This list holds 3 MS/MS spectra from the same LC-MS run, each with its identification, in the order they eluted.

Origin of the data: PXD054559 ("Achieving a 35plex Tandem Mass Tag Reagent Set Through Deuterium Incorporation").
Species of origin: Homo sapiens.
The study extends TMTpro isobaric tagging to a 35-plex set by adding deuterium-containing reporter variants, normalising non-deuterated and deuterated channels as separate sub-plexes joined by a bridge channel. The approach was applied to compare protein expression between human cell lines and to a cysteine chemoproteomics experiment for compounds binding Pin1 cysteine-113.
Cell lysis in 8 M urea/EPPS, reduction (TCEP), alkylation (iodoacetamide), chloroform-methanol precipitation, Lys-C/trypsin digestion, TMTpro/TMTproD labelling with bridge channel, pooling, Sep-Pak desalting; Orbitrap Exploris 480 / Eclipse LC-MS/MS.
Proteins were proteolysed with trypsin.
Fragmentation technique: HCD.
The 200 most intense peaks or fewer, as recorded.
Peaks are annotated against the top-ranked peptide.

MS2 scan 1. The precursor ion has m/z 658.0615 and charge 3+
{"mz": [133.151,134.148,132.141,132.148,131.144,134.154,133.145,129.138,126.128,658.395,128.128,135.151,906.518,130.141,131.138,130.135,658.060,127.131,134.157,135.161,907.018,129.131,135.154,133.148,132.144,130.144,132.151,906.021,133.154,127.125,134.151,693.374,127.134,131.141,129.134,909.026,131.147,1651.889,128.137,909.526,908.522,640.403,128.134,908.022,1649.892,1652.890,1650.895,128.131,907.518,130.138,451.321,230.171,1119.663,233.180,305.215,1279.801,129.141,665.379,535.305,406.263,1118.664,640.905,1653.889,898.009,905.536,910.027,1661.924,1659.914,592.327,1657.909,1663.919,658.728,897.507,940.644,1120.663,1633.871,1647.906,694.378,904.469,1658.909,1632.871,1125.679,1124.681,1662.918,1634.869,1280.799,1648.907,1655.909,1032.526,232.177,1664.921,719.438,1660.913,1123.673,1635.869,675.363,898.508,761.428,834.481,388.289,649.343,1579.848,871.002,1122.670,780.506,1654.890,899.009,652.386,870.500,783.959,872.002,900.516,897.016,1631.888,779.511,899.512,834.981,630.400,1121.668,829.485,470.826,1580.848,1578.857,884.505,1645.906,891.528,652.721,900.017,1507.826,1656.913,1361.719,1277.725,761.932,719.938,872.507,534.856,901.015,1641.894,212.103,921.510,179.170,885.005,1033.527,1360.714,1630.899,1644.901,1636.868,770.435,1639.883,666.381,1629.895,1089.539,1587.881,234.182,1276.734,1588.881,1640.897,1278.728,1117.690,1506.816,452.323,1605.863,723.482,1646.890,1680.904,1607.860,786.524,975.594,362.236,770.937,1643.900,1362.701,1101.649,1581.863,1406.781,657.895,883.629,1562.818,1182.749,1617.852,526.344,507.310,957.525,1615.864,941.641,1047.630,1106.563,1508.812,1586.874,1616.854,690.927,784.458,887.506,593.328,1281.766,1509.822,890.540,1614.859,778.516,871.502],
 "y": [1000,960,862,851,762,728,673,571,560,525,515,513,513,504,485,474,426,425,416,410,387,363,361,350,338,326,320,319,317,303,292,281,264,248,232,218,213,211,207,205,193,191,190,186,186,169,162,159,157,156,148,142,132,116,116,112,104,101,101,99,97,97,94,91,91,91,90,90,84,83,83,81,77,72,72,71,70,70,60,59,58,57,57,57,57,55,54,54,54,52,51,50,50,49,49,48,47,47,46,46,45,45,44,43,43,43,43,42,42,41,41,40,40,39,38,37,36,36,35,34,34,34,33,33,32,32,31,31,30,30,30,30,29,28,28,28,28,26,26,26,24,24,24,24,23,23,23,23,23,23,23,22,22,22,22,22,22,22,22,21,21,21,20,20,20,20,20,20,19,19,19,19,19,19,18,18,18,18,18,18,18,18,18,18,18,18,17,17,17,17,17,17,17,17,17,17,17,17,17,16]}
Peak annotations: 126.128: reporter ion, 127.125: reporter ion, 127.131: reporter ion, 127.134: reporter ion, 128.128: reporter ion, 128.131: reporter ion, 128.134: reporter ion, 128.137: reporter ion, 129.131: reporter ion, 129.134: reporter ion, 129.138: reporter ion, 129.141: reporter ion, 130.135: reporter ion, 130.138: reporter ion, 130.141: reporter ion, 130.144: reporter ion, 131.138: reporter ion, 131.141: reporter ion, 131.144: reporter ion, 131.147: reporter ion, 132.141: reporter ion, 132.144: reporter ion, 132.148: reporter ion, 132.151: reporter ion, 133.145: reporter ion, 133.148: reporter ion, 133.151: reporter ion, 133.154: reporter ion, 134.148: reporter ion, 134.151: reporter ion, 134.154: reporter ion, 134.157: reporter ion, 135.151: reporter ion, 135.154: reporter ion, 135.161: reporter ion, 305.215: whole tag, 406.263: b1, 451.321: y1, 452.323: y1 iso1, 470.826: y3++, 507.310: a2, 526.344: y4-NH3++, 534.856: y4++, 535.305: b2, 592.327: b3, 593.328: b3 iso1, 640.403: y6++, 640.905: y6++ iso1, 652.386: prec-NH3+++, 652.721: prec-NH3+++ iso1, 658.060: prec+++, 658.395: prec+++ iso1, 658.728: prec+++ iso2, 665.379: a4, 666.381: a4 iso1, 675.363: b4-H2O, 690.927: y7++, 693.374: b4, 694.378: b4 iso1, 719.438: y8++, 719.938: y8++ iso1, 761.428: b9++, 761.932: b9++ iso1, 783.959: y9++, 784.458: y9++ iso1, 829.485: internal-PNQGK(tmtpro), 883.629: y2, 904.469: b6, 940.644: y3, 941.641: y3 iso1, 1032.526: b7, 1033.527: b7 iso1, 1182.749: y5, 1279.801: y6, 1280.799: y6 iso1
Candidate: (tmtpro)-TEGTPNQGK(tmtpro)K(tmtpro)
Confidence: confident
Lower-ranked matches: none in contention
Observed mass: 1971.163 Da

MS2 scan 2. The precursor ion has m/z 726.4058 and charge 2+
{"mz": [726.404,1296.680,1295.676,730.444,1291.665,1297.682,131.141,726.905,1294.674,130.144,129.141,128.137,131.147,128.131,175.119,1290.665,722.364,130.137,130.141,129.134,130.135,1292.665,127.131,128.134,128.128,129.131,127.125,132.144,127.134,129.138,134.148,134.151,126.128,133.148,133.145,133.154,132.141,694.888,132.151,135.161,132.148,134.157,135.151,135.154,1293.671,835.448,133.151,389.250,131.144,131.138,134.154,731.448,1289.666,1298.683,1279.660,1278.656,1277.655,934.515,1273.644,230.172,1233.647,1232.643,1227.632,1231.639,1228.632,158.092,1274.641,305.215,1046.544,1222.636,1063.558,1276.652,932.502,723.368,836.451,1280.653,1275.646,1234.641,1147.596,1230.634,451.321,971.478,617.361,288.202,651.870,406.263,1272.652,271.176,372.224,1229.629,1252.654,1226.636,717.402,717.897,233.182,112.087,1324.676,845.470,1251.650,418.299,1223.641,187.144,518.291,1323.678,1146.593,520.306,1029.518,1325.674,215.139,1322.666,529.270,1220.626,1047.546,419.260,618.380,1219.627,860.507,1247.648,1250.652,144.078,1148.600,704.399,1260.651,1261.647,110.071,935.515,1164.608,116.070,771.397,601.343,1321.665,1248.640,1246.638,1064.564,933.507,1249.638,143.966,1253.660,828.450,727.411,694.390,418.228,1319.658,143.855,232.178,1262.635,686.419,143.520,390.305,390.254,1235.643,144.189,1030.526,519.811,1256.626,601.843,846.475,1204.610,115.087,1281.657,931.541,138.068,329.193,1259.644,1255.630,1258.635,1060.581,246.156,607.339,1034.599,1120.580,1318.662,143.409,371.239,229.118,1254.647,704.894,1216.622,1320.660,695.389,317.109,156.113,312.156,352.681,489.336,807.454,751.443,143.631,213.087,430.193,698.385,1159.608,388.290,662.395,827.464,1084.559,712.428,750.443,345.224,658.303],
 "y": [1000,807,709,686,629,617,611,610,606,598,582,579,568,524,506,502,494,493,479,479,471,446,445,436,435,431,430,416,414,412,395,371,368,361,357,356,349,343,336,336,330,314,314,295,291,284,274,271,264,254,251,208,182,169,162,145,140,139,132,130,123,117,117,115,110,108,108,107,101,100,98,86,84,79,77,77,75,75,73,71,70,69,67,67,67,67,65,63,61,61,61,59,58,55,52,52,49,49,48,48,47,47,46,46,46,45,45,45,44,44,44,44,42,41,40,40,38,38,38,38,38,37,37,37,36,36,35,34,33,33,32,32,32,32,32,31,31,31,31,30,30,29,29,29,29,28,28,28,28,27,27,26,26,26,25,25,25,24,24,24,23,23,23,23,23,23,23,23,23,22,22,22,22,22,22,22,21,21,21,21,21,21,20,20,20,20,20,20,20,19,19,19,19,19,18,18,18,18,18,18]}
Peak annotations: 112.087: immonium R-NH3, 126.128: reporter ion, 127.125: reporter ion, 127.131: reporter ion, 127.134: reporter ion, 128.128: reporter ion, 128.131: reporter ion, 128.134: reporter ion, 128.137: reporter ion, 129.131: reporter ion, 129.134: reporter ion, 129.138: reporter ion, 129.141: reporter ion, 130.135: reporter ion, 130.137: reporter ion, 130.141: reporter ion, 130.144: reporter ion, 131.138: reporter ion, 131.141: reporter ion, 131.144: reporter ion, 131.147: reporter ion, 132.141: reporter ion, 132.144: reporter ion, 132.148: reporter ion, 132.151: reporter ion, 133.145: reporter ion, 133.148: reporter ion, 133.151: reporter ion, 133.154: reporter ion, 134.148: reporter ion, 134.151: reporter ion, 134.154: reporter ion, 134.157: reporter ion, 135.151: reporter ion, 135.154: reporter ion, 135.161: reporter ion, 158.092: y1-NH3, 175.119: y1, 271.176: y2-NH3, 288.202: y2, 305.215: whole tag, 317.109: internal-NSD, 371.239: y3-H2O, 372.224: y3-NH3, 389.250: y3, 390.254: y3 iso1, 406.263: b1, 430.193: internal-NSDI, 518.291: y4, 520.306: b2, 607.339: b3, 617.361: y5, 712.428: y6-H2O, 717.402: prec-H2O++, 717.897: prec-H2O++ iso1, 722.364: b4, 723.368: b4 iso1, 726.404: prec++, 726.905: prec++ iso1, 727.411: prec++ iso2, 730.444: y6, 731.448: y6 iso1, 807.454: a5, 827.464: y7-H2O, 828.450: y7-NH3, 835.448: b5, 836.451: b5 iso1, 845.470: y7, 846.475: y7 iso1, 932.502: y8, 933.507: y8 iso1, 934.515: b6, 935.515: b6 iso1, 1029.518: y9-NH3, 1030.526: y9-NH3 iso1, 1046.544: y9, 1047.546: y9 iso1, 1063.558: b7, 1064.564: b7 iso1, 1146.593: b8-H2O, 1164.608: b8, 1260.651: b9-NH3, 1261.647: b9-NH3 iso1
Candidate: (tmtpro)-TNSDIVETLR
Confidence: confident
Lower-ranked matches: none in contention
Observed mass: 1450.797 Da

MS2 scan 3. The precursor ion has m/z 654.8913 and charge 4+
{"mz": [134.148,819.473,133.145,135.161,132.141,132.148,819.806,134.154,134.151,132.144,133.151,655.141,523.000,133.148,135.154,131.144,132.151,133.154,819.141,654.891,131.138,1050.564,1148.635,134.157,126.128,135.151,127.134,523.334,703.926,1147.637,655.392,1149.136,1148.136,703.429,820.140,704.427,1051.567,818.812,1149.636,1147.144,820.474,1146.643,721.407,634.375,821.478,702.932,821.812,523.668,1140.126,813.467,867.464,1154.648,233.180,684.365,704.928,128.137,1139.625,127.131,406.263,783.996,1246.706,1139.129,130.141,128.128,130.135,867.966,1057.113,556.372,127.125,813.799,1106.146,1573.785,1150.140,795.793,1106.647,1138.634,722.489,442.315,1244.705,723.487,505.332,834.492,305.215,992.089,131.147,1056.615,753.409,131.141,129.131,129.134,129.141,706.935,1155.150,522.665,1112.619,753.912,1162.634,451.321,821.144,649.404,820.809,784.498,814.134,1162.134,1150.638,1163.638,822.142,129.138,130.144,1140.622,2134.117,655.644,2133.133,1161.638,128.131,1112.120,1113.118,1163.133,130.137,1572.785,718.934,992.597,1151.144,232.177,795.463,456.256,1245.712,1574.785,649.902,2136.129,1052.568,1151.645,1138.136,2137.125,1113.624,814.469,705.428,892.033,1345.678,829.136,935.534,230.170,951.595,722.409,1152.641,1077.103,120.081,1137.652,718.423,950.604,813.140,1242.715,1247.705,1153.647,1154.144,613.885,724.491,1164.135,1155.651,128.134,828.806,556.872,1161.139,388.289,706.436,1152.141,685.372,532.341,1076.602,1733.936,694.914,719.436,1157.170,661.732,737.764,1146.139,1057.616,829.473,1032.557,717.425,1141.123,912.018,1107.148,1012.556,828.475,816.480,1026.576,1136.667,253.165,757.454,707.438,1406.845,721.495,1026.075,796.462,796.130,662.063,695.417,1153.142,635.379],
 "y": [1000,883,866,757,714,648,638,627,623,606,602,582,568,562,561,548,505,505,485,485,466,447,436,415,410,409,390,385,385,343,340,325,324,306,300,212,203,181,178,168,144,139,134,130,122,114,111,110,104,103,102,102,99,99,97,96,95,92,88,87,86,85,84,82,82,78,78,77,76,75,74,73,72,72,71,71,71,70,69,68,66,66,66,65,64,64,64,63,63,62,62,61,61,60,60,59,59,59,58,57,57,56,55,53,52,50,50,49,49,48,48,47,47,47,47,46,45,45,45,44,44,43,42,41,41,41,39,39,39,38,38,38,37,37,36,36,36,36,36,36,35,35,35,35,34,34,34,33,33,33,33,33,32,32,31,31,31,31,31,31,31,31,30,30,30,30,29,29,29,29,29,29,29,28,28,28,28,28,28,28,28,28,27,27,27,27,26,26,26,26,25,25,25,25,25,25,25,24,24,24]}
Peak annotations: 126.128: reporter ion, 127.125: reporter ion, 127.131: reporter ion, 127.134: reporter ion, 128.128: reporter ion, 128.131: reporter ion, 128.134: reporter ion, 128.137: reporter ion, 129.131: reporter ion, 129.134: reporter ion, 129.138: reporter ion, 129.141: reporter ion, 130.135: reporter ion, 130.137: reporter ion, 130.141: reporter ion, 130.144: reporter ion, 131.138: reporter ion, 131.141: reporter ion, 131.144: reporter ion, 131.147: reporter ion, 132.141: reporter ion, 132.144: reporter ion, 132.148: reporter ion, 132.151: reporter ion, 133.145: reporter ion, 133.148: reporter ion, 133.151: reporter ion, 133.154: reporter ion, 134.148: reporter ion, 134.151: reporter ion, 134.154: reporter ion, 134.157: reporter ion, 135.151: reporter ion, 135.154: reporter ion, 135.161: reporter ion, 305.215: whole tag, 406.263: b1, 442.315: y2++, 451.321: y1, 456.256: internal-DIRA, 505.332: b2, 523.000: y8+++, 523.334: y8+++ iso1, 523.668: y8+++ iso2, 556.372: y4++, 556.872: y4++ iso1, 613.885: y5++, 634.375: b3, 635.379: b3 iso1, 649.404: y6++, 649.902: y6++ iso1, 654.891: prec++++, 655.141: prec++++ iso1, 655.392: prec++++ iso2, 655.644: prec++++ iso3, 661.732: y12+++, 662.063: y12+++ iso1, 718.934: y7-NH3++, 719.436: y7-NH3++ iso1, 721.407: b4, 722.409: b4 iso1, 737.764: y14+++, 753.409: b11++, 753.912: b11++ iso1, 783.996: y8++, 784.498: y8++ iso1, 816.480: b5-H2O, 834.492: b5, 867.464: b13++, 867.966: b13++ iso1, 892.033: y10++, 935.534: b6, 992.089: y12++, 992.597: y12++ iso1, 1032.557: b7-H2O, 1050.564: b7, 1051.567: b7 iso1, 1052.568: b7 iso2, 1056.615: y13++, 1057.113: y13++ iso1, 1057.616: y13++ iso2, 1106.146: y14++, 1106.647: y14++ iso1, 1107.148: y14++ iso2, 1733.936: b13
Candidate: (tmtpro)-TVESITDIRADIDK(tmtpro)K(tmtpro)
Confidence: confident
Lower-ranked matches: none in contention
Observed mass: 2615.536 Da